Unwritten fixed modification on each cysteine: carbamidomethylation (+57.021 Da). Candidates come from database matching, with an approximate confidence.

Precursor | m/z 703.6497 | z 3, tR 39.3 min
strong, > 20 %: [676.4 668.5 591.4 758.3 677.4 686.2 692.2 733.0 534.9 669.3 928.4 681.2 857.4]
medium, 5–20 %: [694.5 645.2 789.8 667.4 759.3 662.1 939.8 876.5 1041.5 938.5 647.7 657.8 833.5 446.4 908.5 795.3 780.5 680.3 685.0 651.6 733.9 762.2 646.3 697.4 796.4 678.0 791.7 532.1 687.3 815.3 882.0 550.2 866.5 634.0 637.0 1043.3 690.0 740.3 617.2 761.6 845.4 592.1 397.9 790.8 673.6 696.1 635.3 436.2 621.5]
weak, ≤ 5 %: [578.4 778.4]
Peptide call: DDDGELIGLLCLNMDCQK (confident)
Mods: only the fixed ones | Calculated monoisotopic mass: 2107.9224 Da | Mass error: +2.3 ppm | Intensity explained: 49% | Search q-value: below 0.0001 | Protein match: Helix-turn-helix transcriptional regulator (B2M23_18825, A0AAC9QXM9) | Neutral mass: 2107.927 Da
Fragment matches:
- 532.1: b(5)+
- 534.9: y(8)++
- 550.2: y(4)+
- 591.4: y(9)++
- 645.2: b(6)+
- 646.3: b(6)+ M+1
- 647.7: y(10)++
- 657.8: b(12)++
- 667.4: y(11)-H2O++
- 676.4: y(11)++
- 681.2: y(5)+
- 733.0: y(12)++
- 740.3: b(7)-H2O+
- 758.3: b(7)+
- 759.3: b(7)+ M+1
- 780.5: b(14)++ or y(13)-H2O++
- 789.8: y(13)++
- 795.3: y(6)+
- 815.3: b(8)+
- 908.5: y(7)+
- 928.4: b(9)+
- 939.8: y(16)++
- 1041.5: b(10)+

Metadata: Derived from Eubacterium limosum. Sample details: strain: ATCC 8486; genome: CP019962.1; material: cells; treatment: gamma-butyrobetaine as growth substrate; dose: 50 mM; medium: defined anaerobic low salt medium. The protease here was trypsin. Instrument | Orbitrap Fusion. Expect fragment mass errors of up to 0.5 m/z.